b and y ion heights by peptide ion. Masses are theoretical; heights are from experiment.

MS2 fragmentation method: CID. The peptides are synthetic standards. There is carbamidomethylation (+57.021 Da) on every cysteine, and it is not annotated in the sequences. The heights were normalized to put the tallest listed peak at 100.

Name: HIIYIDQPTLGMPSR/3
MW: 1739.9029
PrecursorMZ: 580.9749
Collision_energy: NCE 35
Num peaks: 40
175.119 2 y1
180.106 1 y3(2+)
245.626 3 y4(2+)
251.150 11 b2
262.151 1 y2
264.152 1 b4(2+)
274.136 1 y5(2+)
320.694 3 b5(2+)
330.679 2 y6(2+)
359.204 37 y3
364.234 6 b3
378.208 10 b6(2+)
381.202 2 y7(2+)
429.729 79 y8(2+)
442.237 12 b7(2+)
490.244 31 y4
490.764 31 b8(2+)
493.758 8 y9(2+)
527.298 22 b4
541.287 20 b9(2+)
547.266 100 y5
551.271 15 y10(2+)
626.340 37 b11(2+)
640.382 22 b5
660.350 14 y6
689.345 4 y12(2+)
691.860 56 b12(2+)
740.387 5 b13(2+)
745.887 7 y13(2+)
755.409 25 b6
761.397 9 y7
802.429 2 y14(2+)
858.450 23 y8
883.467 50 b7
980.520 1 b8
986.509 1 y9
1081.568 2 b9
1101.536 1 y10
1194.652 1 b10
1251.673 1 b11

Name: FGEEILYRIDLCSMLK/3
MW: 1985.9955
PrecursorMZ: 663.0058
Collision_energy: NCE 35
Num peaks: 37
205.097 6 b2
260.197 1 y2
334.140 7 b3
376.196 2 y6(2+)
391.237 1 y3
463.182 12 b4
478.269 3 y4
490.251 3 y8(2+)
504.761 14 b8(2+)
561.303 7 b9(2+)
568.302 27 y9(2+)
576.266 12 b5
618.817 12 b10(2+)
638.300 12 y5
649.833 67 y10(2+)
675.359 3 b11(2+)
689.350 7 b6
706.375 100 y11(2+)
751.384 11 y6
755.374 2 b12(2+)
762.917 67 y12(2+)
798.890 2 b13(2+)
827.439 71 y13(2+)
852.414 4 b7
864.410 6 b14(2+)
866.411 12 y7
891.960 69 y14(2+)
920.471 84 y15(2+)
920.952 84 b15(2+)
979.495 10 y8
1008.515 3 b8
1121.599 1 b9
1135.596 1 y9
1236.626 1 b10
1298.660 1 y10
1349.710 1 b11
1509.741 1 b12

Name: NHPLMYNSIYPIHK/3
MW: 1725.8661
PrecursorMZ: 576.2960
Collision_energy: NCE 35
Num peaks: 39
175.085 1 b3(2+)
199.132 1 y3(2+)
247.658 2 y4(2+)
252.109 20 b2
284.172 3 y2
297.147 1 b5(2+)
329.190 10 y5(2+)
349.162 1 b3
378.679 1 b6(2+)
385.732 5 y6(2+)
397.256 3 y3
429.248 9 y7(2+)
435.700 3 b7(2+)
462.246 7 b4
479.216 23 b8(2+)
486.269 9 y8(2+)
494.309 37 y4
535.758 4 b9(2+)
567.801 20 y9(2+)
593.286 15 b5
617.290 4 b10(2+)
633.321 2 y10(2+)
657.372 86 y5
665.816 4 b11(2+)
722.358 2 b12(2+)
738.389 100 y12(2+)
756.350 11 b6
770.456 16 y6
790.888 23 b13(2+)
857.488 12 y7
870.393 9 b7
957.425 14 b8
971.531 3 y8
1070.509 7 b9
1134.594 1 y9
1233.572 3 b10
1265.635 1 y10
1330.625 1 b11
1443.709 1 b12

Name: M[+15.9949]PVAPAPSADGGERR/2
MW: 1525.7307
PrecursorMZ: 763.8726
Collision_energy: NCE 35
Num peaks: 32
245.095 2 b2
331.220 12 y2
344.164 4 b3
415.201 8 b4
424.204 1 y8(2+)
460.263 2 y3
508.249 1 y10(2+)
512.254 2 b5
517.284 2 y4
556.776 20 y11(2+)
574.306 100 y5
583.291 16 b6
592.294 24 y12(2+)
641.829 43 y13(2+)
676.817 11 b14(2+)
680.344 5 b7
689.333 10 y6
690.355 18 y14(2+)
767.376 1 b8
838.413 2 b9
847.402 2 y8
944.454 9 y9
953.440 51 b10
1010.461 2 b11
1015.492 2 y10
1067.483 1 b12
1112.544 11 y11
1183.581 5 y12
1196.525 8 b13
1282.650 1 y13
1352.626 5 b14
1379.703 3 y14

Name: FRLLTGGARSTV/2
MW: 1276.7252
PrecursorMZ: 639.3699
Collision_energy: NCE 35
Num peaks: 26
219.134 1 y2
295.666 1 y6(2+)
304.177 6 b2
306.166 1 y3
324.177 1 y7(2+)
373.221 1 b7(2+)
408.740 1 b8(2+)
417.261 2 b3
431.243 1 y9(2+)
462.267 1 y4
486.791 15 b9(2+)
530.307 8 b10(2+)
530.345 8 b4
533.304 1 y5
565.836 2 y11(2+)
580.830 8 b11(2+)
590.326 100 y6
631.393 3 b5
647.347 7 y7
688.414 2 b6
745.436 2 b7
748.395 13 y8
816.473 4 b8
861.479 10 y9
972.574 1 b9
974.563 21 y10

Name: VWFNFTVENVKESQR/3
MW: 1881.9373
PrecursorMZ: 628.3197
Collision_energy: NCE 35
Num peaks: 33
195.608 1 y3(2+)
260.130 1 y4(2+)
286.155 11 b2
303.178 1 y2
324.177 1 y5(2+)
373.711 1 y6(2+)
390.210 1 y3
430.733 1 y7(2+)
433.223 1 b3
519.252 1 y4
544.788 2 y9(2+)
547.266 1 b4
595.312 8 y10(2+)
647.347 1 y5
668.846 6 y11(2+)
682.854 1 b11(2+)
694.335 1 b5
725.868 15 y12(2+)
746.416 1 y6
747.375 1 b12(2+)
790.891 3 b13(2+)
795.382 1 b6
799.402 100 y13(2+)
860.458 1 y7
892.442 6 y14(2+)
894.451 1 b7
989.501 1 y8
1023.493 1 b8
1088.569 1 y9
1137.536 1 b9
1189.617 1 y10
1236.605 1 b10
1336.686 1 y11

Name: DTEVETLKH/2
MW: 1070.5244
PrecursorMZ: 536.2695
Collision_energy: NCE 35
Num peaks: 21
156.077 22 y1
217.082 14 b2
249.655 3 y4(2+)
284.172 10 y2
314.177 4 y5(2+)
346.124 30 b3
363.711 11 y6(2+)
397.256 9 y3
428.232 27 y7(2+)
445.193 19 b4
458.735 12 b8(2+)
478.756 100 y8(2+)
498.303 60 y4
574.235 10 b5
627.346 73 y5
675.283 18 b6
726.414 93 y6
788.367 21 b7
855.457 30 y7
916.462 10 b8
956.505 1 y8

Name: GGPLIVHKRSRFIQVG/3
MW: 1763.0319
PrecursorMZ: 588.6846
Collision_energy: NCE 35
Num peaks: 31
175.108 1 y2
212.103 6 b3
303.166 1 y3
325.187 8 b4
360.214 3 y6(2+)
401.750 2 b8(2+)
416.250 2 y4
438.271 10 b5
479.801 4 b9(2+)
481.780 5 y8(2+)
523.317 6 b10(2+)
537.340 11 b6
545.828 15 y9(2+)
601.367 3 b11(2+)
614.357 17 y10(2+)
663.891 45 y11(2+)
674.398 5 b7
719.420 2 y6
720.433 100 y12(2+)
731.444 8 b13(2+)
776.975 19 y13(2+)
795.473 43 b14(2+)
802.493 3 b8
806.452 1 y7
825.502 17 y14(2+)
845.007 5 b15(2+)
854.012 1 y15(2+)
958.594 1 b9
962.553 1 y8
1090.648 1 y9
1326.775 1 y11

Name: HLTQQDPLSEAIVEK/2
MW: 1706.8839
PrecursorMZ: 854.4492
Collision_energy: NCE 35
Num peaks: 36
251.150 12 b2
276.155 4 y2
352.198 5 b3
375.224 13 y3
388.213 1 y7(2+)
410.701 2 b7(2+)
467.243 2 b8(2+)
480.257 4 b4
488.308 5 y4
493.282 1 y9(2+)
510.759 1 b9(2+)
559.345 12 y5
575.280 2 b10(2+)
608.315 10 b5
610.799 18 b11(2+)
667.341 5 b12(2+)
688.388 5 y6
716.875 4 b13(2+)
723.342 71 b6
729.378 2 y13(2+)
775.420 9 y7
785.920 7 y14(2+)
820.395 2 b7
888.504 1 y8
933.479 9 b8
985.556 100 y9
1020.511 2 b9
1100.583 26 y10
1149.553 13 b10
1220.591 16 b11
1228.642 16 y11
1333.675 27 b12
1356.701 10 y12
1432.743 22 b13
1457.748 86 y13
1561.786 12 b14